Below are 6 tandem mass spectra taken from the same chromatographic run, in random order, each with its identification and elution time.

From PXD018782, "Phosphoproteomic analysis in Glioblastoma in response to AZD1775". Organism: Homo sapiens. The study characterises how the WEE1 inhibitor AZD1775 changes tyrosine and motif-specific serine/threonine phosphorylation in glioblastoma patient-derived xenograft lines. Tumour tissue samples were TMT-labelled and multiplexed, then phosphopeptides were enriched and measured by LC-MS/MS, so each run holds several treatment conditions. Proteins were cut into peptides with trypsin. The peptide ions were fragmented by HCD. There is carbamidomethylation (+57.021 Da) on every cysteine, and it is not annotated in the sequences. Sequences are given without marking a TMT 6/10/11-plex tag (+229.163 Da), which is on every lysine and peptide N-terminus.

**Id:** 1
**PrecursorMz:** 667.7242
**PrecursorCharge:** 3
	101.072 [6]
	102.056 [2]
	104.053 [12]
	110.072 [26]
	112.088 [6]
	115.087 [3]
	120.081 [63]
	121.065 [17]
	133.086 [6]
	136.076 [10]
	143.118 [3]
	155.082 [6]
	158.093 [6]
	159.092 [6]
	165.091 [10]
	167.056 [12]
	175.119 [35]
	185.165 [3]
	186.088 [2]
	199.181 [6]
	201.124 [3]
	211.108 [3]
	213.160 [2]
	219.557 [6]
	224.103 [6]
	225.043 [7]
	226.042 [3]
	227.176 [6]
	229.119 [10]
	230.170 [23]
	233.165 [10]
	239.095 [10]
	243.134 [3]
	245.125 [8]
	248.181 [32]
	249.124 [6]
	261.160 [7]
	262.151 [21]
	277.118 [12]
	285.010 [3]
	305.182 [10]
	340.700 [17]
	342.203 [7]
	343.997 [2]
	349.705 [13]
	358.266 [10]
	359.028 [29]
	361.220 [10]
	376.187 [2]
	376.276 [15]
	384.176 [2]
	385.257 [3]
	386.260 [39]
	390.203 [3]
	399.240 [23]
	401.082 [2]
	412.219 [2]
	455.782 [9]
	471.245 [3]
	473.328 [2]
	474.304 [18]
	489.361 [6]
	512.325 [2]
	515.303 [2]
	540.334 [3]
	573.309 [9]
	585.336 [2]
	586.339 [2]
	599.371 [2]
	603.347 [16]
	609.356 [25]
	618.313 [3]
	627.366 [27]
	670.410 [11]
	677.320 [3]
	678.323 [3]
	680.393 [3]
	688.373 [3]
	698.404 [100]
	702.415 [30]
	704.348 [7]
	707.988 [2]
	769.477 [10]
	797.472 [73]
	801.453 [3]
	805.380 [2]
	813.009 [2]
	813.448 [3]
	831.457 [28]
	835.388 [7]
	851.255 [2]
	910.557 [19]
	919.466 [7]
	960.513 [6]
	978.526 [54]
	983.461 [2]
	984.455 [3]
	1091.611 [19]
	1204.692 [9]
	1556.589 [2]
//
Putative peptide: GVPGSAVLLFEVELVSR
Match probability: 0.99
Fragment ions: {"imm(E)": 102.056, "imm(R-NH3)": 112.088, "imm(F)": 120.081, "int. PG": 155.082, "y1-NH3+": 158.093, "y1+": 175.119, "int. VL-CO": 185.165, "int. LL-CO": 199.181, "int. EV-CO": 201.124, "int. EV-H2O": 211.108, "int. VL": 213.160, "int. LL": 227.176, "int. EV": 229.119, "tag ion": 230.170, "int. LF-CO": 233.165, "int. EL": 243.134, "y2-NH3+": 245.125, "int. FE-CO": 249.124, "int. LF": 261.160, "y2+": 262.151, "int. FE": 277.118, "int. VEL": 342.203, "a2+": 358.266, "y3+": 361.220, "int. FEV": 376.187, "b2+": 386.260, "int. LFE": 390.203, "int. PGSAV": 412.219, "int. EVEL": 471.245, "y4+": 474.304, "b4+": 540.334, "y5-H2O+": 585.336, "a5+": 599.371, "y5+": 603.347, "b5-H2O+": 609.356, "b5+": 627.366, "a6+": 670.410, "b6-H2O+": 680.393, "b6+": 698.404, "y6+": 702.415, "a7+": 769.477, "b7+": 797.472, "y7-H2O+": 813.448, "y7+": 831.457, "b8+": 910.557, "y8-H2O+": 960.513, "y8+": 978.526, "y9+": 1091.611, "y10+": 1204.692}
tR = 43.5 min

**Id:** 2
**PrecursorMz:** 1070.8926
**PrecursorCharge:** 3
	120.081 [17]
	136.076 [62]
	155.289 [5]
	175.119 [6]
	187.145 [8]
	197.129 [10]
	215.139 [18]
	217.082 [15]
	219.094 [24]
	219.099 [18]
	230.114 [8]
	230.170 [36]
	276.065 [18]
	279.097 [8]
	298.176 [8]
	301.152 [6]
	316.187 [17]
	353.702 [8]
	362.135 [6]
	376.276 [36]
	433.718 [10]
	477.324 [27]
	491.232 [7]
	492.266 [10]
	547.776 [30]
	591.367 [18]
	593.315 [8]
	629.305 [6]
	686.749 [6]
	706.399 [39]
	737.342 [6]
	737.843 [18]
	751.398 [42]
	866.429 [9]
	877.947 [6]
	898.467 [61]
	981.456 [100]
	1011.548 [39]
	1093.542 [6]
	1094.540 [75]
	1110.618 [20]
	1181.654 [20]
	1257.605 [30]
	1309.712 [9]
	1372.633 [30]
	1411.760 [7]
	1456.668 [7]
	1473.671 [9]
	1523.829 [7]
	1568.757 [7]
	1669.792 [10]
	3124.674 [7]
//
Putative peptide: FDTLCDLYDTLTITQAVIFCNTK
Match probability: 0.99
Fragment ions: {"imm(F)": 120.081, "imm(Y)": 136.076, "int. TL-CO": 187.145, "int. TL-H2O": 197.129, "int. TL": 215.139, "int. DT": 217.082, "int. TQ": 230.114, "tag ion": 230.170, "int. CD": 276.065, "int. YD": 279.097, "int. TLT-H2O": 298.176, "int. TQA": 301.152, "int. TLT": 316.187, "y1+": 376.276, "y2+": 477.324, "b2+": 492.266, "y3+": 591.367, "b3+": 593.315, "b4+": 706.399, "y4+": 751.398, "b5+": 866.429, "y5+": 898.467, "b6+": 981.456, "y6+": 1011.548, "b7+": 1094.540, "y7+": 1110.618, "y8+": 1181.654, "b8+": 1257.605, "y9+": 1309.712, "b9+": 1372.633, "b10+": 1473.671, "b11-H2O+": 1568.757, "b12-H2O+": 1669.792}
tR = 55.0 min

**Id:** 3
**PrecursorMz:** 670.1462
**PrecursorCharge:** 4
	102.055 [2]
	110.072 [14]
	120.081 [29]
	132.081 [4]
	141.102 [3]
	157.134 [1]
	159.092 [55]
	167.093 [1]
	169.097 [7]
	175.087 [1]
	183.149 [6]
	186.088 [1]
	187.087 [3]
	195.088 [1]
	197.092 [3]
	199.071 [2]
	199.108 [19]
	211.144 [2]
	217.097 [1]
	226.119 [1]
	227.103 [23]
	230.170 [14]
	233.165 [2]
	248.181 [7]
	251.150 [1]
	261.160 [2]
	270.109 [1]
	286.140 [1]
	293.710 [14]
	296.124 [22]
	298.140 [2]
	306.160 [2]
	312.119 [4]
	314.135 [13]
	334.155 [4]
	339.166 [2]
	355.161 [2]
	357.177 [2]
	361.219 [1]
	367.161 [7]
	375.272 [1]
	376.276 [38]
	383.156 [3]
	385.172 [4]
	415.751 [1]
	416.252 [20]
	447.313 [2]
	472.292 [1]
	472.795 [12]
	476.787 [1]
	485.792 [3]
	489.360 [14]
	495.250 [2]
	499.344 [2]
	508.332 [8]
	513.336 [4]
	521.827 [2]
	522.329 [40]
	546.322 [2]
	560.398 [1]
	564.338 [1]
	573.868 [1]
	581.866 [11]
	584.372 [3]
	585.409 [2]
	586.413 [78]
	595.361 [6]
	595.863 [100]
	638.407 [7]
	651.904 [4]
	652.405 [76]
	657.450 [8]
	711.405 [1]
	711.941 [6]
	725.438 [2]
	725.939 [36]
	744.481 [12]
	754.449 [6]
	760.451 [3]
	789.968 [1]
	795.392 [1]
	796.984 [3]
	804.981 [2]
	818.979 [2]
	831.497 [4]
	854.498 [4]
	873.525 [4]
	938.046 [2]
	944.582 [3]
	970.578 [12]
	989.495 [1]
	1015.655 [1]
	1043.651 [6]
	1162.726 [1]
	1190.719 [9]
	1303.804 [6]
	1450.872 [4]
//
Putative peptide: KEDLVFIFWAPESAPLK
Match probability: 0.99
Fragment ions: {"imm(E)": 102.055, "imm(F)": 120.081, "int. AP-CO": 141.102, "imm(W)": 159.092, "int. AP": 169.097, "int. PL-CO": 183.149, "int. PE-CO": 199.108, "int. PL": 211.144, "int. PE": 227.103, "tag ion": 230.170, "int. FI-CO": 233.165, "int. FI": 261.160, "y3++": 293.710, "int. PES-H2O": 296.124, "int. APE": 298.140, "int. FW-CO": 306.160, "int. PES": 314.135, "int. FW": 334.155, "y1+": 376.276, "int. APES": 385.172, "b3++": 416.252, "b4++": 472.795, "y7-H2O++": 476.787, "y7++": 485.792, "y2+": 489.360, "b5++": 522.329, "y3+": 586.413, "b6++": 595.863, "b7++": 652.405, "y4+": 657.450, "b8++": 725.939, "y5+": 744.481, "b9++": 818.979, "b3+": 831.497, "b10++": 854.498, "y6+": 873.525, "b4+": 944.582, "y7+": 970.578, "a5+": 1015.655, "b5+": 1043.651, "a6+": 1162.726, "b6+": 1190.719, "b7+": 1303.804, "b8+": 1450.872}
tR = 40.2 min

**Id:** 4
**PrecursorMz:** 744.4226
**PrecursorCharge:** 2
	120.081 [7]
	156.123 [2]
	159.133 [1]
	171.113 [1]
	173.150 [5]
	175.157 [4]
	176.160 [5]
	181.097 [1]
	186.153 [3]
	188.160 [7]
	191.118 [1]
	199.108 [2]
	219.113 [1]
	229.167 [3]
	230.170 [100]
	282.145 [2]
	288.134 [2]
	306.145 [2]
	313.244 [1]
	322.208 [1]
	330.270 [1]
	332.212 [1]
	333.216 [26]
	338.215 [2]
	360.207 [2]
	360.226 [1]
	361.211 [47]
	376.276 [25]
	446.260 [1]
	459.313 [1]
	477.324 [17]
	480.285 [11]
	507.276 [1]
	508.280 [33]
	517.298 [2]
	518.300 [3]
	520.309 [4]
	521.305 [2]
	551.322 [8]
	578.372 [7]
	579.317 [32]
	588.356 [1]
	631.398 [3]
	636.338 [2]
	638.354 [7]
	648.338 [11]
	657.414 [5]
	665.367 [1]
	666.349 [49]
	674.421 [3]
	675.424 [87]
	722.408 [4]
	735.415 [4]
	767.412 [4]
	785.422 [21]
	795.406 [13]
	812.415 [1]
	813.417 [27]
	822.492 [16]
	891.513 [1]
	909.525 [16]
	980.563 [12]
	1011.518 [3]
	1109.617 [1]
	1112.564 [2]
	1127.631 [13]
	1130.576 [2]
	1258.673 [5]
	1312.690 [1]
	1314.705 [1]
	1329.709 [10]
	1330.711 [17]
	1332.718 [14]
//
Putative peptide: MFASWLFK
Match probability: 0.90
Fragment ions: {"imm(F)": 120.081, "int. FA-CO": 191.118, "int. FA": 219.113, "tag ion": 230.170, "int. FAS-H2O": 288.134, "int. FAS": 306.145, "a1+": 333.216, "b1+": 361.211, "y1+": 376.276, "y5-H2O++": 446.260, "a2+": 480.285, "b2+": 508.280, "a3+": 551.322, "b3+": 579.317, "a4+": 638.354, "b4-H2O+": 648.338, "b4+": 666.349, "p-H2O++": 735.415, "y4+": 822.492, "y5-H2O+": 891.513, "y5+": 909.525, "y6+": 980.563, "y7-H2O+": 1109.617, "b7+": 1112.564, "y7+": 1127.631}
tR = 28.2 min

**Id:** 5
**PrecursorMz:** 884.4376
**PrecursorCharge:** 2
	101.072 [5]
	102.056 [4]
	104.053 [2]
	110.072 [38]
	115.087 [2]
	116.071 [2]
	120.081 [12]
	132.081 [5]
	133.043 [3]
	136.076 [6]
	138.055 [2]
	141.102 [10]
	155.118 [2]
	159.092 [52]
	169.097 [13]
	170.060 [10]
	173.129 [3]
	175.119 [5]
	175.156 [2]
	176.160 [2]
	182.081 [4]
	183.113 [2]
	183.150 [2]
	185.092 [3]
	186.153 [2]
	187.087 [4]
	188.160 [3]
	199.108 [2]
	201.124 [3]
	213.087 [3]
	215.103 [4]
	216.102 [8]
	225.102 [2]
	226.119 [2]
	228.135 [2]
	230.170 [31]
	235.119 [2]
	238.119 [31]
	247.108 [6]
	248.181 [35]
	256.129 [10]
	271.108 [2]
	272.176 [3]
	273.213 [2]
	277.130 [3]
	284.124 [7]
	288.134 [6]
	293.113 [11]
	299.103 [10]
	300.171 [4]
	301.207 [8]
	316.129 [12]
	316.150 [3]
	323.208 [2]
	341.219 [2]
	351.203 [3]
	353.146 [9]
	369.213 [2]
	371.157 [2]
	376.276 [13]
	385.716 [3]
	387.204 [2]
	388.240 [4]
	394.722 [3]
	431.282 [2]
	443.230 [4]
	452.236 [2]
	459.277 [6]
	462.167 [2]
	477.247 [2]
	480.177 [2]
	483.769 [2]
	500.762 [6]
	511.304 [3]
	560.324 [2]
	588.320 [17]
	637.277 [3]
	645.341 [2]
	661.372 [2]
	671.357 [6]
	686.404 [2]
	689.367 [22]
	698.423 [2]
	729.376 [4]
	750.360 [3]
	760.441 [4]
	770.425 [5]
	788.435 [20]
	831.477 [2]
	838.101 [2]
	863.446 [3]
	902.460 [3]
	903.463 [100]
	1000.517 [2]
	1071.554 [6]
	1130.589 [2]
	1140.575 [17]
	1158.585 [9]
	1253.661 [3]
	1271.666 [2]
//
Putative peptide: ASAETVDPASLWEY
Match probability: 0.99
Fragment ions: {"imm(E)": 102.056, "imm(Y)": 136.076, "int. PA-CO": 141.102, "imm(W)": 159.092, "int. PA": 169.097, "int. TV-CO": 173.129, "y1+": 182.081, "int. TV-H2O": 183.113, "int. DP-CO": 185.092, "int. TV": 201.124, "int. DP": 213.087, "int. VD": 215.103, "tag ion": 230.170, "int. PAS-H2O": 238.119, "int. PAS": 256.129, "int. LW-CO": 272.176, "a1+": 273.213, "int. DPA": 284.124, "int. WE-CO": 288.134, "y2-H2O+": 293.113, "int. LW": 300.171, "b1+": 301.207, "int. WE": 316.129, "int. TVD": 316.150, "int. PASL": 369.213, "int. DPAS": 371.157, "int. SLW": 387.204, "b2+": 388.240, "a3+": 431.282, "b3+": 459.277, "a4+": 560.324, "b4+": 588.320, "a5+": 661.372, "b5-H2O+": 671.357, "b5+": 689.367, "a6+": 760.441, "b6-H2O+": 770.425, "b6+": 788.435, "b7+": 903.463, "b8+": 1000.517, "b9+": 1071.554, "a10+": 1130.589, "b10-H2O+": 1140.575, "b10+": 1158.585, "b11-H2O+": 1253.661, "b11+": 1271.666}
tR = 35.2 min

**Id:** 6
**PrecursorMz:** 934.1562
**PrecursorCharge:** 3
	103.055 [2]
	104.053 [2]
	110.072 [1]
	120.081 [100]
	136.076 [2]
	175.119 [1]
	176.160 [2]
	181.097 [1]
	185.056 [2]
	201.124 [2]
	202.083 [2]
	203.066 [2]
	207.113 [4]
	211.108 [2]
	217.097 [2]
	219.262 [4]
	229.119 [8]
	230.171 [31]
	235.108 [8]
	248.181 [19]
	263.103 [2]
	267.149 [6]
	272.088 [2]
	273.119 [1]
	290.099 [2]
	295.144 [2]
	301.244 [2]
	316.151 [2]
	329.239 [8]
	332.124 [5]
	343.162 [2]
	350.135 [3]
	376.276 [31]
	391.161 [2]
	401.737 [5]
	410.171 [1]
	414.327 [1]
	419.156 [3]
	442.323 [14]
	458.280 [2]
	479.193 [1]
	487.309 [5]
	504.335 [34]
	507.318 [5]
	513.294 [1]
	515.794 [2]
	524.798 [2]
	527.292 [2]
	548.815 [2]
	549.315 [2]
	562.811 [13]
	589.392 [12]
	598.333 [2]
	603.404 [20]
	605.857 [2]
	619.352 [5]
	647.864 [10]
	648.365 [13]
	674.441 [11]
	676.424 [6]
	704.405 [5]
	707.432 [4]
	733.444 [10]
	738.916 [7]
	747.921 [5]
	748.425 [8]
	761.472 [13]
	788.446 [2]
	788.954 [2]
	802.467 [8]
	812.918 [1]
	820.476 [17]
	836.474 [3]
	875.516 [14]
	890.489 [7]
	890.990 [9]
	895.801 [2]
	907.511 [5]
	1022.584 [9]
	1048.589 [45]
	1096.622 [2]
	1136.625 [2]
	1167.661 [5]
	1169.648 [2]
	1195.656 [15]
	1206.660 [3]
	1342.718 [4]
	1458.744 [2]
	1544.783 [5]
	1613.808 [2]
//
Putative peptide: VIFSGSLDFFSDSFFNSAVQK
Match probability: 0.99
Fragment ions: {"imm(F)": 120.081, "int. SD-H2O": 185.056, "int. SL": 201.124, "int. NS": 202.083, "int. SD": 203.066, "int. FS-CO": 207.113, "int. FS-H2O": 217.097, "int. LD": 229.119, "tag ion": 230.171, "int. FS": 235.108, "int. DF": 263.103, "int. FF-CO": 267.149, "int. SDS-H2O": 272.088, "int. NSA": 273.119, "int. SDS": 290.099, "int. FF": 295.144, "a1+": 301.244, "int. SLD": 316.151, "b1+": 329.239, "int. FSD-H2O": 332.124, "int. FSD": 350.135, "y1+": 376.276, "int. DFF": 410.171, "a2+": 414.327, "b2+": 442.323, "y2-NH3+": 487.309, "y2+": 504.335, "b3+": 589.392, "y3+": 603.404, "y4+": 674.441, "b4+": 676.424, "b5+": 733.444, "y5+": 761.472, "b6-H2O+": 802.467, "b6+": 820.476, "y6+": 875.516, "y7+": 1022.584, "b8+": 1048.589, "a9+": 1167.661, "y8+": 1169.648, "b9+": 1195.656, "b10+": 1342.718, "y11+": 1458.744, "b12+": 1544.783, "b13-H2O+": 1613.808}
tR = 46.4 min